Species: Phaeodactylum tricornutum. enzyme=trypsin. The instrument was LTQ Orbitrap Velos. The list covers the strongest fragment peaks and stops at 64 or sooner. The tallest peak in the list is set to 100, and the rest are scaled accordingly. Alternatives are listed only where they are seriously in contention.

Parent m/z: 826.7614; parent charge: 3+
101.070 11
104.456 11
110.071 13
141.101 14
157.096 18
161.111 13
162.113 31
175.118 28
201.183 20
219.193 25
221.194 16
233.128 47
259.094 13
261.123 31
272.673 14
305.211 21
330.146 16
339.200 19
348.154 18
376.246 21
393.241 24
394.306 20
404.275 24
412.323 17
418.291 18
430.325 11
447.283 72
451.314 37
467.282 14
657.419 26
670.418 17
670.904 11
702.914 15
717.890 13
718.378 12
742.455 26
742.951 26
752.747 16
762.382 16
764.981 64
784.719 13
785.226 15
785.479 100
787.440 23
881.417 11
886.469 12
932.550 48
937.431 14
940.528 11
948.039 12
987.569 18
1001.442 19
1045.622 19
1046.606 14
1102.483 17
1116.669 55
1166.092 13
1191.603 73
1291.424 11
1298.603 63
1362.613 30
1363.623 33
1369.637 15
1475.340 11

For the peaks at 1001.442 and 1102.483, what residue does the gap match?
With a residue mass of 101.048, threonine (T) matches the gap of 101.041.

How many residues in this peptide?
The peptide is 20 residues long.

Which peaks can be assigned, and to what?
ion	m/z
y1	175.118
y9	1001.442
y10	1102.483
y12	1362.613
b1	376.246
b2	447.283
b4	657.419
b5	785.479
b6	932.550
b7	1045.622
b8	1116.669
y12-CH4SO	1298.603
y13-CH4SO	1369.637
PLQ internal	339.200
imm Q	101.070
whole tag	305.211
y12 13C	1363.623

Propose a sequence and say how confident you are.
* [+304.2054]-AAPLQFLAPYTGAAM[+15.9949]GEFFR (99%)

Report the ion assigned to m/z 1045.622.
For m/z 1045.622, the assignment is b7: the first 7 residues (AAPLQFL), charge 1+.

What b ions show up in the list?
b1, b2, b4, b5, b6, b7 and b8.